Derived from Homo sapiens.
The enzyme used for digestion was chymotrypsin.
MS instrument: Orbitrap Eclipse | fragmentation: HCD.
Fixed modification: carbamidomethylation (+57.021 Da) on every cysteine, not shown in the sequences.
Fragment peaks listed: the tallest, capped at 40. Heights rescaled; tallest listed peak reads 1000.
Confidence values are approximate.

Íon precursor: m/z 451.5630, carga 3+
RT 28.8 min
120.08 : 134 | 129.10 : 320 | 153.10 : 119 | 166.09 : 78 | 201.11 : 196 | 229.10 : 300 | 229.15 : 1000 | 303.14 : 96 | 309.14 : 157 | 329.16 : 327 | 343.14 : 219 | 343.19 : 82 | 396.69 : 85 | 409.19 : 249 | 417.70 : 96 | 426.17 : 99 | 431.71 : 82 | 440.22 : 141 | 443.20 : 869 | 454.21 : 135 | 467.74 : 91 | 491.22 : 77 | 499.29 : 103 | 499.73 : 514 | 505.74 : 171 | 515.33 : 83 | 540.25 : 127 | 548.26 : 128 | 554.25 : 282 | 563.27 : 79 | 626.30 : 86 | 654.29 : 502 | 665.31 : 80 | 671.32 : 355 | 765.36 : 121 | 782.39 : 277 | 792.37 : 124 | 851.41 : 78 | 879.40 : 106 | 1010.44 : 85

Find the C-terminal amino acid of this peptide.
Leucine or isoleucine (L/I).

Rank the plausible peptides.
* RGDNPNKPMNPL | 0.99

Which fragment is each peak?
- 229.15: y2
- 443.20: b4
- 654.29: b6
- 329.16: b3
- 229.10: PM internal
- 782.39: b7
- 343.14: PMN internal
- 201.11: PM-CO internal
- 505.74: b9++
- 440.22: b8++
- 540.25: b5
- 765.36: b7-NH3
- 426.17: b4-NH3
- 626.30: a6
- 343.19: y3
- 431.71: b8-NH3++

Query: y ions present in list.
y2 and y3.

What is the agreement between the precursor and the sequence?
We calculate m/z 451.5628, so the error is +0.4 ppm.

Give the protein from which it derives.
Tricarboxylate transport protein, mitochondrial (SLC25A1, P53007), residues 210 to 221.